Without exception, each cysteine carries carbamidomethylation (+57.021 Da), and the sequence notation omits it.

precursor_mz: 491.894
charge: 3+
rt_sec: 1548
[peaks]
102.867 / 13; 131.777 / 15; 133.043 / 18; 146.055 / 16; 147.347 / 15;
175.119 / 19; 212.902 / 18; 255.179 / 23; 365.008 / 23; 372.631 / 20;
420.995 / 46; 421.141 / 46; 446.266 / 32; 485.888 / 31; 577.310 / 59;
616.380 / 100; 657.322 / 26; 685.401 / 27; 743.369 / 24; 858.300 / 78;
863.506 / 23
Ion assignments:
133.04 a1
175.12 y1
421.14 b6-NH3²⁺
446.27 y4
485.89 prec-H2O³⁺
577.31 y10²⁺
616.38 y6
657.32 y11²⁺
858.30 b6
Putative peptide: CCHREDGLSLAR (0.90)
Theoretical neutral mass: 1472.6613 Da
Protein's organism: Bos taurus

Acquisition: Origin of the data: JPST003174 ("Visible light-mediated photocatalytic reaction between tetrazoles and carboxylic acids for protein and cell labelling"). Proteins were proteolysed with trypsin. MS/MS fragmentation: HCD.